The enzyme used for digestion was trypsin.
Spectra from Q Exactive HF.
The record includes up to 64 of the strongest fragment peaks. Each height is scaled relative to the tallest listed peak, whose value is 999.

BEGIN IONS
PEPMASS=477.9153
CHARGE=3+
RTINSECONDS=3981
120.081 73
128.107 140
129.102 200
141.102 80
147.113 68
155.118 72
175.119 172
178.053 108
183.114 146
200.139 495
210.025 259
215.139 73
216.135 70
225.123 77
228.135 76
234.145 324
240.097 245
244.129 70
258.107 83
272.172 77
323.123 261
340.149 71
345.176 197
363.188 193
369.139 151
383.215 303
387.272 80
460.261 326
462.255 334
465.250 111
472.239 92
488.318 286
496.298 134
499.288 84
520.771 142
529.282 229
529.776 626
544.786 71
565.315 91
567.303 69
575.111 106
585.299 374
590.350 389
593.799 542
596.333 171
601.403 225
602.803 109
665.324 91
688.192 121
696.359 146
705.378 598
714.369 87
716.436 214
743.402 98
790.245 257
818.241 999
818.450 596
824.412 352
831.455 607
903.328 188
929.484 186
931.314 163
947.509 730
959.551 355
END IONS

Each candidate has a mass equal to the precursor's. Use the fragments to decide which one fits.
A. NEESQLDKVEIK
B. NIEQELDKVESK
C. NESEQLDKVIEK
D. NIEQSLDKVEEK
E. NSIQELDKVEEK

Option B: NIEQELDKVESK.

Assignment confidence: near certain
Matched peaks: y1-H2O at 129.10 | y1 at 147.11 | a2 at 200.14 | y2-H2O at 216.14 | b2 at 228.14 | y2 at 234.15 | int. EQ-H2O at 240.10 | int. DK at 244.13 | int. EQ at 258.11 | b3-NH3 at 340.15 | y3-H2O at 345.18 | y3 at 363.19 | y4 at 462.26 | y8-H2O²⁺ at 465.25 | parent-NH3³⁺ at 472.24 | y9-H2O²⁺ at 529.28 | y9-NH3²⁺ at 529.78 | y5 at 590.35 | y10-H2O²⁺ at 593.80 | y10²⁺ at 602.80 | y6 at 705.38 | y8 at 947.51